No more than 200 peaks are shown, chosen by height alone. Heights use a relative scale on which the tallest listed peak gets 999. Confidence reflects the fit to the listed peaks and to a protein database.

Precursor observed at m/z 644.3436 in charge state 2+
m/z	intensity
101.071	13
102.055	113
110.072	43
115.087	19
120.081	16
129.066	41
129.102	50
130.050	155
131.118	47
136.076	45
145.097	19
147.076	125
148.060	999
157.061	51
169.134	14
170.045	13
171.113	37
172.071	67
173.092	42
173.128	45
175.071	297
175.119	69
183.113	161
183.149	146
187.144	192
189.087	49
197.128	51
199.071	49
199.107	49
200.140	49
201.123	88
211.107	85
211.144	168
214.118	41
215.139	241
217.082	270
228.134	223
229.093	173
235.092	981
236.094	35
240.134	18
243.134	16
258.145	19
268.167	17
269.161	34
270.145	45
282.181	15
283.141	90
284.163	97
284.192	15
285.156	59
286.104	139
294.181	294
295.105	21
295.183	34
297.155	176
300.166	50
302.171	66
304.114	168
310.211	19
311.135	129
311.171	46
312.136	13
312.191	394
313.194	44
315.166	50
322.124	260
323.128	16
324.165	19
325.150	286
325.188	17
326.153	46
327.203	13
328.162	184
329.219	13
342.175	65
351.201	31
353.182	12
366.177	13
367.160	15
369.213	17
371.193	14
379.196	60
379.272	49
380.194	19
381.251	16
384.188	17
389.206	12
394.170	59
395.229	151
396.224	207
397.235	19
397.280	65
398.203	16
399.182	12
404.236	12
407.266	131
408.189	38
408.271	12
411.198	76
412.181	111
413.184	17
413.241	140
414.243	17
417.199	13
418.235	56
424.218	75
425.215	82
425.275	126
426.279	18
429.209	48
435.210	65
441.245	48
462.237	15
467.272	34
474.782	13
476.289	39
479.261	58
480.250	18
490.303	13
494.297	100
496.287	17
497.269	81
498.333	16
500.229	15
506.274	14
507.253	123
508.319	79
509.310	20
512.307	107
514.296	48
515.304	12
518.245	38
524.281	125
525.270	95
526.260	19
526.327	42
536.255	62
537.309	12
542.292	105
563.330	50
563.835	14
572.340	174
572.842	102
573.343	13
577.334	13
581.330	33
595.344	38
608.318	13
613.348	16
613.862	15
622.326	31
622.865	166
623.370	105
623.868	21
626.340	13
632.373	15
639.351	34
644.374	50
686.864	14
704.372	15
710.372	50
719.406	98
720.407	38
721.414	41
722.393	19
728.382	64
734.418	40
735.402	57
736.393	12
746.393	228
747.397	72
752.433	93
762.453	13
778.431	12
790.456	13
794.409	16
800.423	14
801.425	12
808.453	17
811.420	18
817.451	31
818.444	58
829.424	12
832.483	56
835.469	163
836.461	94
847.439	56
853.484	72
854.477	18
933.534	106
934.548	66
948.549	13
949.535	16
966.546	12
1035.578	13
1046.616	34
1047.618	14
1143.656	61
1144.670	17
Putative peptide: LNGGVTPLTLSSE - almost certain, 99%
PTMs: none; Formula: C55H94N14O21; Theoretical neutral mass: 1286.6718 Da; Explained intensity: 63%; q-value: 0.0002; From protein: Soluble lytic murein transglycosylase SdpA (sdpA, A0A0H3C7P1); Protein positions: 665-677; Taxon: Caulobacter vibrioides; Specificity: one end was not made by the enzyme; Order not fixed by the main ion series: L1-N2
Interpreted peaks: 148.060 y1, 235.092 y2, 312.191 int. TPL, 175.071 int. SS, 294.181 int. TPL-H2O, 325.150 b4-NH3, 217.082 y2-H2O, 322.124 y3, 215.139 int. LT, 746.393 y7, 228.134 b2, 187.144 int. LT-CO, 328.162 int. NGGV, 229.093 int. NGG, 211.144 int. PL, 304.114 y3-H2O, 835.469 b9-H2O, 183.113 int. VT-H2O, 130.050 y1-H2O, 183.149 int. PL-CO, 413.241 int. TPLT, 425.275 int. PLTL, 524.281 b6-H2O, 147.076 int. SS-CO, 102.055 E immonium, 512.307 int. PLTLS, 542.292 b6, 284.163 int. TLS-H2O, 525.270 b6-NH3, 752.433 b8, 201.123 int. VT, 211.107 b2-NH3, 424.218 b5-NH3, 747.397 y7 iso1, 853.484 b9, 172.071 int. NG, 302.171 int. TLS, 342.175 b4, 435.210 y4, 728.382 y7-H2O, 536.255 y5, 285.156 b3, 735.402 b8-NH3, 847.439 y8, 157.061 int. SS-H2O, 197.128 int. LT-H2O, 315.166 int. GGVT, 199.107 int. TP, 200.140 a2, 514.296 a6, 441.245 b5, 326.153 b4-NH3 iso1, 173.128 int. VT-CO, 313.194 int. TPL iso1, 214.118 int. GGV, 734.418 b8-H2O, 518.245 y5-H2O, 171.113 int. TP-CO, 236.094 y2 iso1, 295.183 int. TPL-H2O iso1, 639.351 b7, 258.145 int. GVT, 324.165 b4-H2O, 426.279 int. PLTL iso1, 240.134 int. GVT-H2O, 414.243 int. TPLT iso1, 323.128 y3 iso1, 949.535 b10-NH3, 948.549 b10-H2O, 417.199 y4-H2O, 1035.578 b11-H2O, 829.424 y8-H2O

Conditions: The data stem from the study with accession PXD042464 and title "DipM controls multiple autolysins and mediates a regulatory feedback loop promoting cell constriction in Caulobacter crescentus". The sample was obtained from Caulobacter vibrioides. Sample conditions: strain: NA1000 derivative; material: cells; extract: anti-FLAG co-immunoprecipitation after formaldehyde crosslinking. Protease for the digest: trypsin. The instrument in this experiment was Q Exactive Plus; ions were fragmented by HCD.